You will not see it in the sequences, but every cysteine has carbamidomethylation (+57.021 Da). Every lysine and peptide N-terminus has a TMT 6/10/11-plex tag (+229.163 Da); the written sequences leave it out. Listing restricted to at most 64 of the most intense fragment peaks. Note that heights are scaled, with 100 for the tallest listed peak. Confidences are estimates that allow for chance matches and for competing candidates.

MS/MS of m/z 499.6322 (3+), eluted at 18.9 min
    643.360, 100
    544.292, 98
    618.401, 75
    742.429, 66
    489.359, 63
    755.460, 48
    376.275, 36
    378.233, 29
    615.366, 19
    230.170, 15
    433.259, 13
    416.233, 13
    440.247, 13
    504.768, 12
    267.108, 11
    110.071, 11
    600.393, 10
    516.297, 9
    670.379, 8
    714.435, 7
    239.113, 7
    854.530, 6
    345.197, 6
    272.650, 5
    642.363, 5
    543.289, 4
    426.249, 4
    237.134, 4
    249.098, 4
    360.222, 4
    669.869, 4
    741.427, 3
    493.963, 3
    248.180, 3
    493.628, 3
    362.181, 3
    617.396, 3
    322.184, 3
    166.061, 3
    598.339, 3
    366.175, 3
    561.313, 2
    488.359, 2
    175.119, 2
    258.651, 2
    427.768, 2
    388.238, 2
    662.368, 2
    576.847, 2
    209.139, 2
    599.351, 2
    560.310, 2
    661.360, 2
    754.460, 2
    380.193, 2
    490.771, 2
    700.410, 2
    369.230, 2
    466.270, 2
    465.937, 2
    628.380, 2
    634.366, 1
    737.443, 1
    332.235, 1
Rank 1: DAQVVHELK (0.99)
Mods: only the fixed ones; Formula: C61[13C]8H115N15[15N]2O19; Matched intensity: 88%; Neutral mass: 1495.875 Da; Residues whose order the peaks leave open: none
Ion assignments:
| m/z | ion |
|---|---|
| 110.071 | immonium H |
| 209.139 | internal-VH-CO |
| 230.170 | cleaved tag |
| 237.134 | internal-VH |
| 239.113 | internal-HE-CO |
| 249.098 | internal-HE-H2O |
| 267.108 | internal-HE |
| 345.197 | b1 |
| 362.181 | internal-HEL-H2O |
| 366.175 | internal-VHE |
| 369.230 | y4-H2O 2+ |
| 376.275 | y1 |
| 378.233 | y4 2+ |
| 380.193 | internal-HEL |
| 388.238 | a2 |
| 416.233 | b2 |
| 427.768 | y5 2+ |
| 440.247 | b6 2+ |
| 489.359 | y2 |
| 493.628 | parent-H2O 3+ |
| 493.963 | parent-H2O 3+ isotope |
| 504.768 | b7 2+ |
| 516.297 | a3 |
| 544.292 | b3 |
| 561.313 | b8 2+ |
| 576.847 | y8 2+ |
| 600.393 | y3-H2O |
| 615.366 | a4 |
| 618.401 | y3 |
| 643.360 | b4 |
| 714.435 | a5 |
| 737.443 | y4-H2O |
| 742.429 | b5 |
| 755.460 | y4 |
| 854.530 | y5 |

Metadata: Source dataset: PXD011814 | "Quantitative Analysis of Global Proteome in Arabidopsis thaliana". The sample was taken from Arabidopsis thaliana. Conditions of this sample: material: seedling. Proteins were cut into peptides with trypsin. Instrument = Q Exactive; fragmentation = HCD.